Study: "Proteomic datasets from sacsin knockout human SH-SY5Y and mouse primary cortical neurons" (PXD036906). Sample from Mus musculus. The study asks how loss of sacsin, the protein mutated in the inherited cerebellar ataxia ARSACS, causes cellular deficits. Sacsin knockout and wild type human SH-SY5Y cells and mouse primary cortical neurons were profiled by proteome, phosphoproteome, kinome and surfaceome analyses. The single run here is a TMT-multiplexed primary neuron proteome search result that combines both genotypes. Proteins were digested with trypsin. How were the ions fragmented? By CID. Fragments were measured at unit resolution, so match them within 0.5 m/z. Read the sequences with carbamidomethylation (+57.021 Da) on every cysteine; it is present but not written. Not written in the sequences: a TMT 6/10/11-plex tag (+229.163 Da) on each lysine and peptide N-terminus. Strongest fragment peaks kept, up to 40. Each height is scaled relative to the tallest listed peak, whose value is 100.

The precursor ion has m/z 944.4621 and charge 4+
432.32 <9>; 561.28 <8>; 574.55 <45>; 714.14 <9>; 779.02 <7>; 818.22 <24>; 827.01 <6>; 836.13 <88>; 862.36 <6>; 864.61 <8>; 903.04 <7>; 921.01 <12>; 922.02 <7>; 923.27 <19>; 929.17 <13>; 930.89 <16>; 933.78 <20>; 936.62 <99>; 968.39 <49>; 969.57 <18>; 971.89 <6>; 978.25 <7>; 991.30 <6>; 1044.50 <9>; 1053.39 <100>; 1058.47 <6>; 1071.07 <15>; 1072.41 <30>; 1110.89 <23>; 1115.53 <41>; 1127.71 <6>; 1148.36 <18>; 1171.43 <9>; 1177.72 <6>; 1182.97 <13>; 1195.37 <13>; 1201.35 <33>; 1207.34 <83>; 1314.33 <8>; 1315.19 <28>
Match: SQGTYSDTKEN(+0.98)GINGELTSADRETAEEVSAR
Reliability: favoured, 70%
Next best: SQGTYSDTKENGIN(+0.98)GELTSADRETAEEVSAR (outside chance, 10%)
The fragments leave the site open.
Measured neutral mass: 3773.819 Da
Marked peaks under the best match: 432.32 (y(4)), 561.28 (y(5) +E), 862.36 (y(8) +TAE), 991.30 (y(9) +E), 574.55 (y(10)^2+ +R), 818.22 (y(15)^2+), 1053.39 (y(20)^2+), 936.62 (y(24)^3+), 1058.47 (y(27)^3+ +YSD), 714.14 (b(9)^2+), 836.13 (b(11)^2+ +EN(+0.98)), 864.61 (b(12)^2+ +G), 921.01 (b(13)^2+ +I), 978.25 (b(14)^2+ +N), 1071.07 (b(16)^2+ +GE), 1127.71 (b(17)^2+ +L), 929.17 (b(22)^3+), 971.89 (b(23)^3+ +E), 1072.41 (b(26)^3+ +TAE), 1115.53 (b(27)^3+ +E), 1148.36 (b(28)^3+ +V), 1201.35 (b(30)^3+ +SA), 968.39 (b(7) or y(18)^2+), 1044.50 (y(20)-NH3^2+ or y(20)-H2O^2+), 1110.89 (y(21)^2+ or y(29)^3+)